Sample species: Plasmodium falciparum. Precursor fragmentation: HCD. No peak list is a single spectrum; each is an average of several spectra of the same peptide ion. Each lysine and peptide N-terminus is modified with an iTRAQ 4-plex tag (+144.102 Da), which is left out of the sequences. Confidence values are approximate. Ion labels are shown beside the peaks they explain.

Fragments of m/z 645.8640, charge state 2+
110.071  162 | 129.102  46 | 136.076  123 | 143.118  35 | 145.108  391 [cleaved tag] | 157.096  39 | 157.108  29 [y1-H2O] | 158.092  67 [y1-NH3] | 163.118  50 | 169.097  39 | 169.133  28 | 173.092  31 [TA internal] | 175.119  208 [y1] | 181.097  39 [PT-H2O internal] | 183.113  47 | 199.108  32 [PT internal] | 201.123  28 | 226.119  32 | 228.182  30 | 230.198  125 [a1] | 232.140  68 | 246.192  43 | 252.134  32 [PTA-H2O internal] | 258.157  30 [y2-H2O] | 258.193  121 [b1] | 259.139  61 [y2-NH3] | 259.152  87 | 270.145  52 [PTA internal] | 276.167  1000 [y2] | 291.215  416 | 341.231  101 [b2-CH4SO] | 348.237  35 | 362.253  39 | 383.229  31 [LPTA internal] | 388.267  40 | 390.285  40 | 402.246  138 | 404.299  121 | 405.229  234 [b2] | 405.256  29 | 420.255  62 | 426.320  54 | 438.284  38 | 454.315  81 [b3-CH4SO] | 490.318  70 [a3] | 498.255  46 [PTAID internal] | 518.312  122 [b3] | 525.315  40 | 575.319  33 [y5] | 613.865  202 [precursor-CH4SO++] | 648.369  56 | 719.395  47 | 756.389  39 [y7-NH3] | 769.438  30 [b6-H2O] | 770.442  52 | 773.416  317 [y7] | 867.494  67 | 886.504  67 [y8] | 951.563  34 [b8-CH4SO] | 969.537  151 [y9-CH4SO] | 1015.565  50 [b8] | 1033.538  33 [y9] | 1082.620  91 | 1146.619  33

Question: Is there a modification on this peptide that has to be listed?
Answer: Yes. Reportable: oxidation on M2.

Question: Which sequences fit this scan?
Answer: IM(+15.99)LPTAIDTR - almost certain, 99%